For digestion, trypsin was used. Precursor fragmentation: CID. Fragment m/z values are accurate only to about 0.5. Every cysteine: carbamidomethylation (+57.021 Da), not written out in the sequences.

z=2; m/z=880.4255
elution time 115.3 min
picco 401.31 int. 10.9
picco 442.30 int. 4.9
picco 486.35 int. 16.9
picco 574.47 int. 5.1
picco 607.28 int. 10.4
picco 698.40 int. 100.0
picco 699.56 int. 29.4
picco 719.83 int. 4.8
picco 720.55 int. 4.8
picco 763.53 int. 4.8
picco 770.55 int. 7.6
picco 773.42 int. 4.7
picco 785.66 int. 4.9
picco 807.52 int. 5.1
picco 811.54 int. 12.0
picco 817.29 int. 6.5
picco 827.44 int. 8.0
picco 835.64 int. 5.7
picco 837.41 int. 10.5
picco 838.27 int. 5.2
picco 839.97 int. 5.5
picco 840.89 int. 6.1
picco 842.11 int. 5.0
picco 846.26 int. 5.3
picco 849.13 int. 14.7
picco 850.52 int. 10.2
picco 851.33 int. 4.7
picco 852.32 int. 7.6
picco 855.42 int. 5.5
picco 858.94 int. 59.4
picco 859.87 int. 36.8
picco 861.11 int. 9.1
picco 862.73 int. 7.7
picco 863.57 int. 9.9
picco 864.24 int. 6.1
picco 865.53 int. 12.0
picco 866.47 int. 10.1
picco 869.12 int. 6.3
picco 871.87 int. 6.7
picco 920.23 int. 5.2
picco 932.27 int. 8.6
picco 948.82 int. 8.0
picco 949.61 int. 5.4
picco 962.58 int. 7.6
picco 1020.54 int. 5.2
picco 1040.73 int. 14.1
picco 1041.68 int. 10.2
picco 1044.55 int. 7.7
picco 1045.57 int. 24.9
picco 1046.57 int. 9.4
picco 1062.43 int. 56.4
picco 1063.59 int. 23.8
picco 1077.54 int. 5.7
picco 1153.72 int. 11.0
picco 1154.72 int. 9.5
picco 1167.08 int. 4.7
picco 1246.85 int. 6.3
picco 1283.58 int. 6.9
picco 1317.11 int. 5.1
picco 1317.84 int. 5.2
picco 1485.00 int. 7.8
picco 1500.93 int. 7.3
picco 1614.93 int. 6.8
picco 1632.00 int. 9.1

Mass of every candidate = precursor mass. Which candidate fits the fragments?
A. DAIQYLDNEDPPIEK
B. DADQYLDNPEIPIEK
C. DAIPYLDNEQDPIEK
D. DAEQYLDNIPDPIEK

Choice D, DAEQYLDNIPDPIEK.

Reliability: 99%
Ion assignments: 698.40 = y6, 1062.43 = b9, 699.56 = y6 M+1, 1045.57 = b9-NH3, 1063.59 = b9 M+1, 486.35 = y4, 1040.73 = y9, 811.54 = y7, 1153.72 = y10, 607.28 = b5, 1041.68 = y9 M+1, 1154.72 = y10 M+1, 1046.57 = b9-NH3 M+1, 1044.55 = b9-H2O